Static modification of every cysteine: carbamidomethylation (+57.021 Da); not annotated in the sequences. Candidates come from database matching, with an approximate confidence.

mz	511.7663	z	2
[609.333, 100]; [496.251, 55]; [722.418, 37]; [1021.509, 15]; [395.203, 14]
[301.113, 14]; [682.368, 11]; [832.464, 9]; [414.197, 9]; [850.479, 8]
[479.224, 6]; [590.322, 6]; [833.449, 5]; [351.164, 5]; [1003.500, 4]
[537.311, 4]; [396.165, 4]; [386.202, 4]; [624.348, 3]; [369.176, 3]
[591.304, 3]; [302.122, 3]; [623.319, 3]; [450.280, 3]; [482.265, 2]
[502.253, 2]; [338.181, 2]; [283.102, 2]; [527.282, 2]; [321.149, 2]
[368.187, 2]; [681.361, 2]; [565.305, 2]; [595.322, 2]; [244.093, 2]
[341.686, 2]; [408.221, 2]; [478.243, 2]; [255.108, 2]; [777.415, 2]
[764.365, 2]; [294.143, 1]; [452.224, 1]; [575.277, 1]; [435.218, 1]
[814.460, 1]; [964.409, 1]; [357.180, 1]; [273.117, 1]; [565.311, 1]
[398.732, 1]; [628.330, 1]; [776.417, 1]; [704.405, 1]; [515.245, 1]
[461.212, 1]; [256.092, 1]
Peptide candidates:
  GDQIITGYR | 0.99
Modified residues: none
Formula: C44H71N13O15
Precursor mass error: -1.2 ppm
Matched intensity: 73%
Bond coverage: 6 of 8
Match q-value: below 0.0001
Species: Caulobacter vibrioides
Assigned peaks: 609.333 -> y5+, 496.251 -> y4+, 722.418 -> y6+, 395.203 -> y3+, 301.113 -> b3+, 832.464 -> y7-H2O+, 414.197 -> b4+, 850.479 -> y7+, 479.224 -> y4-NH3+, 833.449 -> y7-NH3+, 386.202 -> a4+, 338.181 -> y2+, 283.102 -> b3-H2O+, 527.282 -> b5+, 244.093 -> internal-DQ, 478.243 -> y4-H2O+, 273.117 -> a3+, 628.330 -> b6+, 704.405 -> y6-H2O+

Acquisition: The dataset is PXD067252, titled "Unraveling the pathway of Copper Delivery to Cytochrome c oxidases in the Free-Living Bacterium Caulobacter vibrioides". The analysed material came from Caulobacter vibrioides NA1000. Conditions of this sample: strain: NA1000; material: whole cells. The peptides come from proteins digested with trypsin. Mass spectrometer used: timsTOF Pro.